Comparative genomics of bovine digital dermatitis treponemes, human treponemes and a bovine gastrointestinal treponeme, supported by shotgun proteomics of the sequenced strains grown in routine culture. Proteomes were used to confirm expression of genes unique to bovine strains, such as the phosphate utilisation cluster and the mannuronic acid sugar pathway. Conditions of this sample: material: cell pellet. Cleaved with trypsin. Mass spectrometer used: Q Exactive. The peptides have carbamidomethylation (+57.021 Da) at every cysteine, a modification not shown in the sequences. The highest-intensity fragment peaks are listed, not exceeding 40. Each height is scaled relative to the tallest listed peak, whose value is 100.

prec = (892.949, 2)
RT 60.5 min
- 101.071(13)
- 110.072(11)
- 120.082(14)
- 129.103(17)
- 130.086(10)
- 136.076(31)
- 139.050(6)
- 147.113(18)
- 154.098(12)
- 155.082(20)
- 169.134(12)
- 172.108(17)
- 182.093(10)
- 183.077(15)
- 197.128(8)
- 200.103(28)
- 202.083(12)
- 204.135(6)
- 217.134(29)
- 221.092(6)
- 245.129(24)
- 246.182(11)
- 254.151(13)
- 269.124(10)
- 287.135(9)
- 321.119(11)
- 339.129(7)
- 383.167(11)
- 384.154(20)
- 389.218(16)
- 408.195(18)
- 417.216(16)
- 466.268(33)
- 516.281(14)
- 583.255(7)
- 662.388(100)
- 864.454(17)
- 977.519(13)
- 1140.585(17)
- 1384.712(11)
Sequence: QASNPFYLSDPVGYVK
Match confidence: 99%
Not ruled out: n/a
Share of listed intensity explained: 86%
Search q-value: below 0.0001
Peak annotations:
y(1) +K: 147.113
y(2) +V: 246.182
y(4) +GY: 466.268
y(6) +PV: 662.388
y(8) +SD: 864.454
y(9) +L: 977.519
y(10) +Y: 1140.585
y(12) +PF: 1384.712
b(2) +QA: 200.103
b(3) +S: 287.135
y(1)-H2O: 129.103
y(1)-NH3: 130.086
b(2)-H2O: 182.093
b(2)-NH3: 183.077
b(3)-H2O: 269.124
b(4)-H2O: 383.167
b(4)-NH3: 384.154
a(1): 101.071
a(2): 172.108
int(PV-CO): 169.134
int(PV): 197.128
int(SN): 202.083
int(PF-CO): 217.134
int(GY): 221.092
int(PF): 245.129
int(PVG): 254.151
int(PFY): 408.195
int(PVGY): 417.216
int(PVGYV): 516.281
imm(F): 120.082
imm(Y): 136.076